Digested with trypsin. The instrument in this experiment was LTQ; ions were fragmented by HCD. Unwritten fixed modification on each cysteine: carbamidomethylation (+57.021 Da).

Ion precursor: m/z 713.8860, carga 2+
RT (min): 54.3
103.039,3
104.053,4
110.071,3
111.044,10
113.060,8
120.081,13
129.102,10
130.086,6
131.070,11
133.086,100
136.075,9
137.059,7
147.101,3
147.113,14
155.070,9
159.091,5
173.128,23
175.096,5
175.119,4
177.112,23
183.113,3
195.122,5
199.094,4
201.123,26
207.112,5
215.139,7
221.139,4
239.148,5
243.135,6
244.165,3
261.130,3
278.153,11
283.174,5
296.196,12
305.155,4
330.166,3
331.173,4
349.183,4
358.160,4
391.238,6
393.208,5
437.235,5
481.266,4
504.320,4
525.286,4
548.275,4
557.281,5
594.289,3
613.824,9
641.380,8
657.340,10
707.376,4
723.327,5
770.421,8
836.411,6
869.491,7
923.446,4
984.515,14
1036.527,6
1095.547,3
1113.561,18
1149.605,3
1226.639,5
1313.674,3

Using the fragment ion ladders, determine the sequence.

Precursor at m/z 713.8860 and 2+, hence neutral mass 1425.757 Da.

y fragments, read from the C-terminus, starting with one water and one proton (19.018):
y1 147.113: +128.095 = K
y2 278.153: +131.040 = M
y3 391.238: +113.085 = L/I
y4 504.320: +113.082 = L/I
y5 641.380: +137.060 = H
y6 770.421: +129.041 = E
y7 869.491: +99.070 = V
y8 984.515: +115.024 = D
y9 1113.561: +129.046 = E
y10 1226.639: +113.078 = L/I
y11 1313.674: +87.035 = S
Spacing between the final y ion and MH+: 113.09 = L/I

b series read N-terminus first; origin at a proton (1.007):
b2 201.123: +200.116 = perhaps L/I + S, or T + V (order unknown)
b? 657.340: +456.217 = an unassigned stretch
b? 923.446: +266.106 = perhaps E + H (order unknown)
b? 1036.527: +113.081 = L/I
b? 1149.605: +113.078 = L/I
How far from the last b ion to MH+ minus water? 259.15 = perhaps K + M (order unknown)

It matches LSIEDVEHLLMK, which is 1425.754 Da by calculation. Note that the steps do not separate L from I.

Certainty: 0.99
Matched peaks: 201.123 = b2 | 173.128 = a2 | 1113.561 = y9 | 147.113 = y1 | 984.515 = y8 | 296.196 = b3-H2O | 278.153 = y2 | 657.340 = b6 | 129.102 = y1-H2O | 613.824 = y10 2+ | 770.421 = y6 | 641.380 = y5 | 869.491 = y7 | 215.139 = internal-IE-CO | 243.135 = internal-IE | 391.238 = y3 | 130.086 = y1-NH3 | 1036.527 = b9 | 557.281 = y9 2+ | 1226.639 = y10 | 504.320 = y4 | 358.160 = internal-IED | 923.446 = b8 | 548.275 = y9-H2O 2+ | 104.053 = M immonium | 110.071 = H immonium | 261.130 = y2-NH3 | 1313.674 = y11 | 1095.547 = y9-H2O | 183.113 = b2-H2O | 1149.605 = b10 | 330.166 = internal-SIE